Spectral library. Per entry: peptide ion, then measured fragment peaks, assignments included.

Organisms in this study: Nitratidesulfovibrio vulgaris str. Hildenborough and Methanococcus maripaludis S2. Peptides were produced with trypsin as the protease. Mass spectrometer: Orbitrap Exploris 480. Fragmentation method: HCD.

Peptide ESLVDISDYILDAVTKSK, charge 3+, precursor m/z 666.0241
(102.055,21) = a1
(114.475,6)
(120.082,5)
(129.103,48) = y1-H2O
(130.086,10) = y1-NH3
(136.076,23) = Y immonium
(143.119,17) = AV-CO internal
(147.113,19) = y1
(159.078,8)
(169.133,6)
(171.076,7)
(171.113,9) = AV internal
(171.149,6)
(173.128,11) = SL-CO internal
(184.074,9)
(185.165,15)
(186.124,11)
(187.109,7) = VD-CO internal
(189.088,15) = a2
(197.128,5)
(199.072,19) = b2-H2O
(201.123,42) = SL internal
(211.306,6)
(213.874,6)
(215.104,11) = VD internal
(217.084,13) = b2
(229.119,32) = DI internal
(234.146,6) = y2
(240.135,6)
(249.160,6)
(258.146,12)
(260.197,6)
(266.152,7)
(294.147,9)
(300.155,6) = LDA internal
(312.155,33) = b3-H2O
(316.151,10) = DIS internal
(328.188,14) = LVD internal
(330.167,17) = b3
(362.241,7) = y3
(366.130,16) = SDY internal
(371.229,7)
(383.229,14)
(411.225,13) = b4-H2O
(415.223,6) = SLVD internal
(423.892,6)
(431.182,11) = DISD internal
(431.254,8) = y8++
(463.290,11) = y4
(479.215,10) = ISDY internal
(488.290,7)
(518.829,5)
(526.246,7) = b5-H2O
(562.358,7) = y5
(566.246,6)
(569.330,12) = y10++
(571.307,6)
(594.244,14)
(626.844,14) = y11++
(627.355,6)
(633.399,23) = y6
(649.359,7)
(652.367,7)
(661.583,8)
(661.841,5) = y12-NH3++
(670.360,57) = y12++
(680.376,5)
(684.390,14)
(688.873,6)
(689.398,8)
(693.336,6)
(707.325,8)
(726.905,40) = y13++
(745.933,7)
(748.422,42) = y7
(776.415,10)
(778.385,7)
(784.418,100) = y14++
(801.184,8)
(801.422,6)
(801.686,9)
(824.950,9) = y15-H2O++
(826.194,6)
(828.481,6)
(833.952,45) = y15++
(861.507,77) = y8
(873.983,7)
(890.500,6) = y16++
(891.963,8)
(922.504,10)
(928.506,8)
(949.472,7)
(972.049,7)
(974.602,38) = y9
(1051.576,8)
(1067.918,6)
(1137.660,20) = y10
(1212.623,7)
(1252.678,13) = y11
(1339.719,30) = y12
Confidence in the match: near certain

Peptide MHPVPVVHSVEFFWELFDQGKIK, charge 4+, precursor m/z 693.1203
(101.072,4) = Q immonium
(102.055,14) = E immonium
(104.053,5) = M immonium
(110.072,16) = H immonium
(120.081,48) = F immonium
(129.103,16) = y1-H2O
(130.066,16)
(130.087,4) = y1-NH3
(136.077,5)
(147.113,7) = y1
(159.092,38) = W immonium
(166.062,17)
(169.134,31) = PV-CO internal
(175.120,5)
(196.091,5)
(197.129,18) = PV internal
(221.105,4)
(241.113,18) = a2
(252.081,25)
(260.198,5) = y2
(269.108,100) = b2
(271.106,7)
(327.133,4)
(345.227,4)
(418.239,5) = y7++
(445.317,4) = y4
(465.229,7) = b4
(474.780,5) = y8++
(475.286,5)
(476.266,13)
(518.241,4)
(573.377,15) = y5
(575.335,19)
(606.814,11) = b11++
(615.325,5)
(632.348,6) = y10++
(634.365,4)
(655.847,5)
(671.341,5) = b12-H2O++
(672.334,6)
(679.844,5)
(680.346,14) = b12++
(680.850,17) = b12++ isotope
(688.406,25) = y6
(689.395,16)
(690.382,5)
(720.369,10)
(739.887,5)
(740.389,6)
(748.412,5)
(753.887,8) = b13++
(754.389,17)
(763.415,4)
(769.078,4) = y19+++
(769.407,15)
(776.911,14)
(777.411,17)
(803.446,7)
(816.482,5)
(817.480,7)
(818.486,7)
(833.454,12)
(833.957,18)
(835.468,30) = y7
(846.924,5) = b14++
(847.431,9) = b14++ isotope
(868.973,6)
(869.486,18)
(869.974,10)
(895.479,5)
(896.478,6)
(904.487,5)
(911.947,7)
(933.491,5)
(933.997,10)
(934.487,8)
(937.483,5)
(944.522,7)
(948.560,22) = y8
(999.451,4)
(1000.465,4)
(1006.020,8)
(1034.536,4)
(1041.535,6) = b17++
(1042.032,22)
(1043.550,8)
(1060.588,4) = y9-NH3
(1077.593,12) = y9
(1080.579,4)
(1091.597,6)
(1092.590,8)
(1153.106,4) = y19++
(1153.609,24)
(1229.614,4)
(1238.666,7)
(1239.665,7)
(1263.680,5) = y10
(1264.684,8) = y10 isotope
(1425.732,4)
(1554.797,4)
Confidence in the match: very likely

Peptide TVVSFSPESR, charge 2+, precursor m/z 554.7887
(100.942,4)
(101.072,8)
(102.056,6) = E immonium
(104.054,5)
(110.072,13)
(120.081,19) = F immonium
(129.103,56)
(130.087,5)
(136.076,23)
(141.103,5)
(143.119,6)
(145.098,3)
(147.113,8)
(155.082,4)
(155.119,5)
(157.135,5)
(159.114,6) = VS-CO internal
(169.098,4) = VS-H2O internal
(171.114,5)
(173.093,4)
(173.129,93) = a2
(175.120,15) = y1
(183.114,7) = b2-H2O
(183.150,4)
(185.130,3)
(185.166,3)
(186.124,10)
(187.109,9) = VS internal
(197.129,3)
(200.140,36)
(201.124,65) = b2
(204.135,4)
(207.114,6) = SF-CO internal
(215.141,5)
(228.135,9)
(229.120,4)
(235.110,6) = SF internal
(240.136,4)
(242.152,4)
(244.168,4)
(262.152,9) = y2
(283.141,3)
(284.199,4)
(300.193,6) = b3
(301.152,4)
(326.174,4)
(335.177,4)
(359.243,4)
(391.194,3) = y3
(409.731,14)
(450.204,3)
(471.219,6) = y4-NH3
(488.249,19) = y4
(500.269,3)
(500.761,3)
(504.242,3)
(509.274,4)
(527.370,11)
(532.269,7)
(545.286,6)
(545.764,7)
(546.281,4)
(575.281,29) = y5
(605.293,9)
(642.342,4)
(655.320,9)
(660.342,15)
(662.364,3)
(664.314,5)
(684.367,4)
(690.843,11)
(702.340,13)
(704.354,3)
(713.369,4)
(718.380,9) = b7
(721.402,4)
(722.350,32) = y6
(735.376,4)
(747.380,3)
(758.407,4)
(761.380,16)
(763.383,5)
(775.897,11)
(791.383,4)
(807.414,7)
(809.382,92) = y7
(818.458,9)
(860.436,4)
(863.444,4)
(864.447,6)
(881.438,35)
(889.485,7)
(890.452,5)
(891.441,4)
(908.452,100) = y8
(922.436,10)
(935.483,4)
(1004.499,5)
(1017.537,5)
(1146.581,3)
Confidence in the match: near certain

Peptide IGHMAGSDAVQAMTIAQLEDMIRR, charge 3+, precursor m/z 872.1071
(110.072,26) = H immonium
(117.008,2)
(117.064,2)
(120.081,1)
(120.942,1)
(120.955,3)
(120.998,1)
(121.010,3)
(121.066,1)
(128.235,2)
(128.291,3)
(128.346,1)
(129.103,2)
(136.077,2)
(138.066,2)
(167.094,2) = GH-CO internal
(175.120,6) = y1
(178.061,1)
(187.145,2) = TI-CO internal
(193.109,3)
(195.088,7) = GH internal
(215.141,1) = TI internal
(241.113,2) = HM-CO internal
(264.183,1)
(269.107,10) = HM internal
(280.178,2) = a3
(288.177,11) = y4++
(290.162,4) = b3-H2O
(308.173,53) = b3
(322.135,2)
(326.130,5) = GHM internal
(340.145,2) = HMA internal
(345.691,3) = y5++
(354.124,2)
(363.215,6)
(380.145,2)
(397.166,6) = GHMA internal
(411.219,10) = a4
(425.161,1)
(439.214,18) = b4
(482.256,6) = a5
(492.243,1) = b5-H2O
(510.251,18) = b5
(534.251,1) = b11++
(539.280,1) = a6
(566.302,1) = y9++
(567.272,4) = b6
(569.771,1) = b12++
(575.347,7) = y4
(622.843,1) = y10++
(626.328,1)
(654.300,2) = b7
(673.362,2)
(676.810,1) = b14-H2O++
(690.375,2) = y5
(769.333,3) = b8
(774.411,3) = y13++
(802.389,2) = y6-NH3
(809.397,2)
(815.408,39) = y22+++
(816.381,8)
(822.734,5)
(828.404,1)
(828.753,2)
(834.416,13) = y23+++
(835.388,2)
(838.435,5) = y14++
(840.366,2) = b9
(860.432,2)
(866.107,11) = parent-H2O+++
(887.976,4) = y15++
(915.470,2) = y7-NH3
(923.491,18) = y16++
(939.439,2) = b10
(981.005,9) = y17++
(1024.525,13) = y18++
(1043.536,2) = y8-NH3
(1044.536,2)
(1052.809,1)
(1053.037,62) = y19++
(1054.491,5)
(1067.499,2) = b11
(1079.544,3) = y20-H2O++
(1088.557,100) = y20++
(1090.017,9)
(1114.576,2) = y9-NH3
(1131.600,1) = y9
(1132.582,1)
(1145.069,2) = y21-H2O++
(1145.559,3) = y21-NH3++
(1154.072,67) = y21++
(1155.552,8)
(1220.586,1)
(1221.112,1)
(1222.603,1) = y22++
(1250.664,2)
(1251.110,1) = y23++
(1251.633,2)
(1328.711,1) = y11-NH3
Confidence in the match: near certain

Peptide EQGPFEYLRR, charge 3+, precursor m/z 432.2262
(102.055,8) = a1
(112.087,2) = R-NH3 immonium
(120.081,19) = F immonium
(127.087,6) = GP-CO internal
(129.066,22)
(129.102,3)
(136.076,2) = Y immonium
(147.077,4)
(147.113,1)
(155.081,6) = GP internal
(167.082,1)
(175.119,10) = y1
(176.107,3)
(195.077,4)
(212.103,7)
(214.083,1)
(217.134,3) = PF-CO internal
(221.129,6)
(222.088,1)
(223.072,5)
(231.114,3)
(235.143,1)
(240.098,11) = b2-H2O
(241.081,1) = b2-NH3
(244.167,1)
(245.129,2) = PF internal
(249.124,3)
(251.114,2)
(251.151,2)
(258.109,2) = b2
(266.114,1)
(269.125,2)
(283.178,1)
(297.121,2) = b3-H2O
(301.187,11)
(302.150,1) = GPF internal
(304.188,11) = y4++
(308.677,1)
(314.193,1) = y2-NH3
(319.140,2)
(321.512,1)
(327.516,13) = y7+++
(346.523,2) = y8+++
(349.152,4)
(359.706,4) = y5-H2O++
(368.709,16) = y5++
(372.226,2)
(383.205,4)
(385.188,2)
(387.170,1)
(399.872,1)
(404.194,2)
(408.867,1)
(414.179,1)
(414.541,1)
(420.217,2)
(420.550,3)
(424.233,2)
(427.279,2) = y3-NH3
(442.244,30) = y6++
(451.268,2)
(469.278,9)
(471.234,1)
(482.259,3) = y7-NH3++
(490.770,26) = y7++
(496.223,2)
(510.277,2) = y8-H2O++
(510.770,5) = y8-NH3++
(519.281,100) = y8++
(565.791,1)
(566.282,2)
(574.307,1) = y9-H2O++
(574.797,27) = y9-NH3++
(580.310,1)
(583.309,3) = y9++
(588.798,1)
(590.341,5) = y4-NH3
(598.337,1)
(607.366,2) = y4
(616.346,6)
(654.393,1)
(717.395,4)
(719.386,5) = y5-NH3
(727.377,1)
(736.410,2) = y5
(863.443,2)
(866.457,4) = y6-NH3
(881.464,2)
(882.456,1)
(883.478,1) = y6
Confidence in the match: near certain

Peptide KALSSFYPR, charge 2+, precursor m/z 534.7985
(101.108,5) = a1
(102.055,6)
(104.053,14)
(110.072,9)
(113.072,3)
(120.081,5) = F immonium
(129.103,100)
(130.087,6)
(136.076,11) = Y immonium
(147.113,9)
(155.119,5)
(166.062,10)
(169.134,34)
(171.114,8)
(175.120,16) = y1
(182.130,4) = b2-H2O
(183.114,5) = b2-NH3
(197.166,4)
(199.109,8)
(200.140,6) = b2
(209.141,9)
(215.140,4)
(217.138,25)
(220.109,7)
(224.105,3)
(226.121,5)
(230.151,6)
(237.136,31)
(240.136,3)
(245.133,5)
(255.148,4) = y2-NH3
(268.167,4)
(272.173,4) = y2
(275.210,4)
(288.204,29)
(295.214,3) = b3-H2O
(300.103,3)
(304.713,3)
(313.226,4) = b3
(327.204,5)
(336.204,11)
(352.163,3)
(390.760,5)
(424.257,6)
(435.280,8)
(442.268,4)
(452.939,5)
(453.273,3)
(467.247,3)
(485.763,13)
(489.261,3)
(493.225,4)
(515.807,4)
(516.313,5)
(522.590,4)
(525.332,5)
(525.818,3)
(526.288,9) = parent-NH3++
(528.262,6)
(528.596,7)
(528.926,4)
(579.856,6)
(582.304,5) = y4
(584.387,4)
(584.828,4)
(590.351,4)
(591.294,3)
(596.257,5)
(597.282,3)
(598.341,21)
(603.345,5)
(614.264,4)
(626.401,27)
(629.344,5)
(630.357,3)
(631.297,3)
(642.342,5)
(645.272,4)
(652.322,4)
(660.353,3)
(668.315,4)
(669.334,18) = y5
(678.900,7)
(683.321,4)
(697.446,10)
(713.365,22)
(721.395,7)
(734.391,26)
(736.880,4)
(756.371,35) = y6
(780.520,5)
(782.403,4)
(833.459,46)
(841.460,7)
(869.456,40) = y7
(940.494,44) = y8
(969.522,4)
(970.494,5)
(1030.602,26)
(1040.559,4)
Confidence in the match: near certain